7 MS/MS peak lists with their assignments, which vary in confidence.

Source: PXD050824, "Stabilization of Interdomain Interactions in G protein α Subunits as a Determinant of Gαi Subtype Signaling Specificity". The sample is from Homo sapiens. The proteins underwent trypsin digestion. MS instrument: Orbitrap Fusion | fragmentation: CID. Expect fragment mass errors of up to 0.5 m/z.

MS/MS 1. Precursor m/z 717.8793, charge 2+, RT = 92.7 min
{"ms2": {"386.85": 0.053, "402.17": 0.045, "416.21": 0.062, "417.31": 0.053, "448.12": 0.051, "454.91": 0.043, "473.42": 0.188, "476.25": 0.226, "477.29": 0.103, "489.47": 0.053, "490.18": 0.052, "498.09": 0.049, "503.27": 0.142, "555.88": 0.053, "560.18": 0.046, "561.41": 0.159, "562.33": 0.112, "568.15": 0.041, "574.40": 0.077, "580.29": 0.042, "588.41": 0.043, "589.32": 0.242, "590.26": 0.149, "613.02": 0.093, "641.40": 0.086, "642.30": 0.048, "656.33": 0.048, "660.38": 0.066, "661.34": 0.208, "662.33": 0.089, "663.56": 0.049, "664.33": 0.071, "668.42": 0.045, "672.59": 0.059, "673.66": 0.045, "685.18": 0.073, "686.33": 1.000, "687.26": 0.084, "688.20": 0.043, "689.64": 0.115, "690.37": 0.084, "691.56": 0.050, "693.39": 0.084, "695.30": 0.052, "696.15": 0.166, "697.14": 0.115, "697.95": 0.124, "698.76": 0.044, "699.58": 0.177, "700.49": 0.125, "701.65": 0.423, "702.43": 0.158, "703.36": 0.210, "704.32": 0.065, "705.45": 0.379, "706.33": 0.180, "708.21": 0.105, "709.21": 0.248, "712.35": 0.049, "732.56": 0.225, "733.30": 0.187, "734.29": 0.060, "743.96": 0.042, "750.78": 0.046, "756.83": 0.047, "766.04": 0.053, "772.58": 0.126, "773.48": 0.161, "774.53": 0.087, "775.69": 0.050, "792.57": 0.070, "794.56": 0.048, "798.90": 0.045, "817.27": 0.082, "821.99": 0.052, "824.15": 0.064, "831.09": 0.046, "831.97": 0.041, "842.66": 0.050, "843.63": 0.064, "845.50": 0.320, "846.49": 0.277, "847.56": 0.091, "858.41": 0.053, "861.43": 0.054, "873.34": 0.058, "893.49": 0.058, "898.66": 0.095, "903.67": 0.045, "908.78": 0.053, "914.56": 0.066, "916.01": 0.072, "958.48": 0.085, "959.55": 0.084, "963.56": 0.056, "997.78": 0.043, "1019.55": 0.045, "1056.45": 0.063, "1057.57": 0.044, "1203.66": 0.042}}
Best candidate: unidentified

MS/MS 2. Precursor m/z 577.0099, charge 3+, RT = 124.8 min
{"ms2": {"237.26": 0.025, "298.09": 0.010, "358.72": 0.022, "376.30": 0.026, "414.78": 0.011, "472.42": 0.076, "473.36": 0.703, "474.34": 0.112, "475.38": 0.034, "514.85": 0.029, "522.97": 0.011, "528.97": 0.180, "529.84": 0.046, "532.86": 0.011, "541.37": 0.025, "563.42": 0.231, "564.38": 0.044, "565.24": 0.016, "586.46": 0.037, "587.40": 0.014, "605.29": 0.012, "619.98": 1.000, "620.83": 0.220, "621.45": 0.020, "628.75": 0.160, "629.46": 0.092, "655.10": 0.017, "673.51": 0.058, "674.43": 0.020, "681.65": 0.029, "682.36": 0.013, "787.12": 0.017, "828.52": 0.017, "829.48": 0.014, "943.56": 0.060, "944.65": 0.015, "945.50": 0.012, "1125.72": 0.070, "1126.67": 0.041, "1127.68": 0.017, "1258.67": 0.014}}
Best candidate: (+229.16)-ELVTLNDLEPK(+229.16)
Probability: 70%
Assignments: 619.98 is b9-H2O²⁺ | 473.36 is y2 | 528.97 is y7²⁺ | 628.75 is b9²⁺ | 474.34 is y2 isotope | 629.46 is y9²⁺ | 472.42 is b2 | 376.30 is y1 | 237.26 is y2²⁺

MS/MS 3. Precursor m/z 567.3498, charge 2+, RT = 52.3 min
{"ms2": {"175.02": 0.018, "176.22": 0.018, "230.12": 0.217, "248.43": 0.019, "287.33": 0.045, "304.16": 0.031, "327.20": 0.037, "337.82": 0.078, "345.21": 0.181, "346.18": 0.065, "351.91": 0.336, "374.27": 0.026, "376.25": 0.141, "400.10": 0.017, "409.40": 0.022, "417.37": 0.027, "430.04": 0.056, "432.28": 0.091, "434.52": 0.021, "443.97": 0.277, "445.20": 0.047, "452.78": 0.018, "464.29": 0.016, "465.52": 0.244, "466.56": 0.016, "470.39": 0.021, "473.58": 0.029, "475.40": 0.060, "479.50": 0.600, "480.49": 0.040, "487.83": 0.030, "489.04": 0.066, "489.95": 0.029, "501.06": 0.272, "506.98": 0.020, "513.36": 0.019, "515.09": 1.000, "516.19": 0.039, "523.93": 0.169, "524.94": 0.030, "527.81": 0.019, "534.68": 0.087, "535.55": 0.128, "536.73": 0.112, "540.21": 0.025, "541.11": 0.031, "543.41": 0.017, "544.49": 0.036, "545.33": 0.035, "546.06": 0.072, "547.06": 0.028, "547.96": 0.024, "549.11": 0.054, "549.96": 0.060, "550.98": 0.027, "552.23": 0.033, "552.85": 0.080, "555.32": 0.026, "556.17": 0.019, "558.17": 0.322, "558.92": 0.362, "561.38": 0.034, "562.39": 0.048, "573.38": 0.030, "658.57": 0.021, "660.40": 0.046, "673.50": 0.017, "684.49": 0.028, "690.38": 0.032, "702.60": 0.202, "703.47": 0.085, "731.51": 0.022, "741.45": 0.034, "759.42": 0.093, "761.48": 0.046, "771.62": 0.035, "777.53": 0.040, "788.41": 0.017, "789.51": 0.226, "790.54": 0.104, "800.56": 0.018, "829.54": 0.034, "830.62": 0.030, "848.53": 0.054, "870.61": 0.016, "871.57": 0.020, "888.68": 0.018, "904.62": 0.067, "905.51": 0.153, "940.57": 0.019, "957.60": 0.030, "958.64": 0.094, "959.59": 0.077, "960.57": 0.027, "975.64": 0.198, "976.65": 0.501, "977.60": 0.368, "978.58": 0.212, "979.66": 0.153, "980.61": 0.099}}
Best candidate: not identified

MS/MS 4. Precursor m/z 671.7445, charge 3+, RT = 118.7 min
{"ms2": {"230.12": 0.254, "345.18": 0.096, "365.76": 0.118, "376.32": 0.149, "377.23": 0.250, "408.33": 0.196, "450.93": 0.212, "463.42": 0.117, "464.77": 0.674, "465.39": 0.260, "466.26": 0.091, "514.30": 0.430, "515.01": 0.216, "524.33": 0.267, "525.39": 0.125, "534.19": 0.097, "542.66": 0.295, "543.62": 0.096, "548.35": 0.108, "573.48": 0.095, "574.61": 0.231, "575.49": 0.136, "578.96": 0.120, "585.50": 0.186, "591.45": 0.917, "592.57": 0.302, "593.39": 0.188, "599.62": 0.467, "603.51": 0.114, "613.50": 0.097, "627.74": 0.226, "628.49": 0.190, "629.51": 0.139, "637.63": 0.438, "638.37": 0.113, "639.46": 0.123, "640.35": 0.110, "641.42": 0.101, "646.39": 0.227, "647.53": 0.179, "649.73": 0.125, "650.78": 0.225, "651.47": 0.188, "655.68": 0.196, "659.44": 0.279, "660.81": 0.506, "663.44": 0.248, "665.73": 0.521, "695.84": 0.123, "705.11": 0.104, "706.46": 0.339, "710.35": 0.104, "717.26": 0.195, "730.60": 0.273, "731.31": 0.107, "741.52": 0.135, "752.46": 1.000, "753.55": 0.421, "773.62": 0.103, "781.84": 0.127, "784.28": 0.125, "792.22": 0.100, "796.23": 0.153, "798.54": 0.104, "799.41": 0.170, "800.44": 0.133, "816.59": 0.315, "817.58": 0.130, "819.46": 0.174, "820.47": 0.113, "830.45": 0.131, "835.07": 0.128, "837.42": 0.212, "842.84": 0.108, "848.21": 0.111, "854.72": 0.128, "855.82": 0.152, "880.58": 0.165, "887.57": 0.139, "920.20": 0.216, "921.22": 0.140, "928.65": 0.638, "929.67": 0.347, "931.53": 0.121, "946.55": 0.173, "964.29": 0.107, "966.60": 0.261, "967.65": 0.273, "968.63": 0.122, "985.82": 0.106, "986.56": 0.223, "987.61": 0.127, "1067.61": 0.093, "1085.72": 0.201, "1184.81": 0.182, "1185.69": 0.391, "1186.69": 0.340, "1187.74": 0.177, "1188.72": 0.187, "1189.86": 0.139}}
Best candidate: no peptide assigned

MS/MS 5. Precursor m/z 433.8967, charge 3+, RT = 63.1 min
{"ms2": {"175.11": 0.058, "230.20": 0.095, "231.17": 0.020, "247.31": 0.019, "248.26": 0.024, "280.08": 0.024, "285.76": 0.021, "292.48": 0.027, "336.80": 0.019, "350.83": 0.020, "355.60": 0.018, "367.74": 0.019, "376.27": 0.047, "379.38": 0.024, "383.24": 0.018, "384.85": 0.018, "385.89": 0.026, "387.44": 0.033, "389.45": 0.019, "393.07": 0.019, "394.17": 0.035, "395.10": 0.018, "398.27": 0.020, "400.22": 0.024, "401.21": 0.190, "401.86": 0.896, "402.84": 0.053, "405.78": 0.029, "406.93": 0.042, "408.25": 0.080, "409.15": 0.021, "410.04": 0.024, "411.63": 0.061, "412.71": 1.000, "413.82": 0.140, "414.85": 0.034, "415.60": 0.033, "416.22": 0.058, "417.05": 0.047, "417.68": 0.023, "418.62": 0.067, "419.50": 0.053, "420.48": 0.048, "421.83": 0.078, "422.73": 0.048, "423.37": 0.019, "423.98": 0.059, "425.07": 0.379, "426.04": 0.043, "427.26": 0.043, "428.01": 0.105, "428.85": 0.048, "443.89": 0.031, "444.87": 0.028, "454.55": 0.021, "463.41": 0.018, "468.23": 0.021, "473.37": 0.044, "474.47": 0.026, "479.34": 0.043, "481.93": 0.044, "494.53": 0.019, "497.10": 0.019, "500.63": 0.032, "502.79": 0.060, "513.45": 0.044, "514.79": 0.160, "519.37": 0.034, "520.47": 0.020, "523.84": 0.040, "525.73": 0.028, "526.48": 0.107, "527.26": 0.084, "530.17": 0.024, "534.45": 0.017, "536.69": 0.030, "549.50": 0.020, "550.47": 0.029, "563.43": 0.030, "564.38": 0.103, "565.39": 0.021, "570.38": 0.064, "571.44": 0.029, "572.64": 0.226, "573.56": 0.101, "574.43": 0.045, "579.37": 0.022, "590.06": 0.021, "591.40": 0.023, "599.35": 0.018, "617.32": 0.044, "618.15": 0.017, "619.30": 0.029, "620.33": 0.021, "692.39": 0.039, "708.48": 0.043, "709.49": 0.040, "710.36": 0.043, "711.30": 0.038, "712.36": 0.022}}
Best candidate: (+229.16)-WGGSLGSHNR
Probability: 75%
Assignments: 428.01 is precursor-H2O³⁺ | 175.11 is y1 | 416.22 is b1 | 617.32 is b4 | 618.15 is b4 isotope

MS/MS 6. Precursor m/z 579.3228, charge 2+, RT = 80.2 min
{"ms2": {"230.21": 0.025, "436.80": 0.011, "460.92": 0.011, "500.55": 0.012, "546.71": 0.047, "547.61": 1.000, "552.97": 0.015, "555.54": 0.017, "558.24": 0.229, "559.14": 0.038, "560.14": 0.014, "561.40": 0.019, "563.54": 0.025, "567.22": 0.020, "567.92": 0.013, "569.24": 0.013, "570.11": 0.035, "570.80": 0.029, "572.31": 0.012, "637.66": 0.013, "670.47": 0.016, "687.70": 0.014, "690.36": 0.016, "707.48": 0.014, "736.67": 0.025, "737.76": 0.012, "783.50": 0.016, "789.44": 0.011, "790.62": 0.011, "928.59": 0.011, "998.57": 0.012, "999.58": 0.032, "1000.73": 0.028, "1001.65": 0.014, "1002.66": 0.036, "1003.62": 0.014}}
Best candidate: unknown

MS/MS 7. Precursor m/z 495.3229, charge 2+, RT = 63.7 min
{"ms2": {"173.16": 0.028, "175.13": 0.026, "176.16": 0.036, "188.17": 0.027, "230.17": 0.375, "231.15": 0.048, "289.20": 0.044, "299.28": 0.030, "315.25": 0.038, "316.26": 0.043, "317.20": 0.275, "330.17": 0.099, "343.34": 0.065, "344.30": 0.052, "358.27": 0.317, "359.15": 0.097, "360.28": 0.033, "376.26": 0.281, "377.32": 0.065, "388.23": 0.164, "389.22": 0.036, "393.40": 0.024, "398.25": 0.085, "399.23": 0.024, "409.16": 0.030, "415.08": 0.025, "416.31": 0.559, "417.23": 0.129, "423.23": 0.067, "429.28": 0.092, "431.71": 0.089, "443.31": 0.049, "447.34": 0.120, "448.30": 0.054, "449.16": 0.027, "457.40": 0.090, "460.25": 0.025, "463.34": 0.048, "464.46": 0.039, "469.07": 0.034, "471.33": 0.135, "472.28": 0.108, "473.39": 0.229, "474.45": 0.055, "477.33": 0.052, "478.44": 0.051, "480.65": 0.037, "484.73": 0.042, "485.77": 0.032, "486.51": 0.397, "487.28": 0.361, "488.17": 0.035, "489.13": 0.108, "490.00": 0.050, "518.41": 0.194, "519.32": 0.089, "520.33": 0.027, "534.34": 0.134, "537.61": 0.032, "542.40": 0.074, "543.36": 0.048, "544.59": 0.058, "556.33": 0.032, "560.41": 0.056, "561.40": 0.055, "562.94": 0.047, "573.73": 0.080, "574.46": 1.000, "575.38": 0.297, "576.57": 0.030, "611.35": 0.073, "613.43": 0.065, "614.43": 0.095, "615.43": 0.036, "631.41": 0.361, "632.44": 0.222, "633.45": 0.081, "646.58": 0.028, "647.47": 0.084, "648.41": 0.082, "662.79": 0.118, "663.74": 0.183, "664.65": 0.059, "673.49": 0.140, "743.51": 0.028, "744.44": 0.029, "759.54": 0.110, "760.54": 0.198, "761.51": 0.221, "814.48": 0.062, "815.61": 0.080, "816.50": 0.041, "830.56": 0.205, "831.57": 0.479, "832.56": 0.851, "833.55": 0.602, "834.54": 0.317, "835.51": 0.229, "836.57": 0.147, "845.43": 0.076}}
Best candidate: unknown